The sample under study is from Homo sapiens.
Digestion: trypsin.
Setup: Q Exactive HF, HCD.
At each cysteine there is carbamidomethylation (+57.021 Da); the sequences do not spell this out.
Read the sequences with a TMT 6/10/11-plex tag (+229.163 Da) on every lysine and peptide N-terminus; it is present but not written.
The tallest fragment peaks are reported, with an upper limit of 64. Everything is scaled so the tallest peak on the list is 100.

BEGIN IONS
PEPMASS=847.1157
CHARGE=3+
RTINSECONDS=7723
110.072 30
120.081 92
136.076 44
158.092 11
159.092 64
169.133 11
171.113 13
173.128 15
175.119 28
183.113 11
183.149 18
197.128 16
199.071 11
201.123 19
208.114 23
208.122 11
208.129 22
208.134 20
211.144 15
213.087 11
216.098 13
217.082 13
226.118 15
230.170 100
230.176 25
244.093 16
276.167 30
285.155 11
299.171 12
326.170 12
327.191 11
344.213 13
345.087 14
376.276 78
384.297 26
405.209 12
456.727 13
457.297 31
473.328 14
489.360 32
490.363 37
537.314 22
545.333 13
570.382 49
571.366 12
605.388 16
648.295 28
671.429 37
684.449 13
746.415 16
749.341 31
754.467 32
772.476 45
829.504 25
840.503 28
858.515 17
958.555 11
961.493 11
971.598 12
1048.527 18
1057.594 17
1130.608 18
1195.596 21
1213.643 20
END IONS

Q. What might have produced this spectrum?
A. NILTTWGDTIFSIVTGGEETR
Conf.: 99%

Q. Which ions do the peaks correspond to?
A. whole tag 230.170 | F immonium 120.081 | W immonium 159.092 | b3 570.382 | b5 772.476 | b4 671.429 | b5-H2O 754.467 | b2 457.297 | y7 749.341 | y2 276.167 | y1 175.119 | y6 648.295 | y11 1195.596 | b9-H2O 1213.643 | b8 1130.608 | y10 1048.527 | internal-GGE 244.093 | internal-TGG 216.098 | b1 344.213 | y3 405.209 | b6 958.555 | y9 961.493 | y1-NH3 158.092
Probably mixed in: IDLLSSLIYVSQN [z=2] - b3 571.366 | b4 684.449 | b6 858.515 | b7 971.598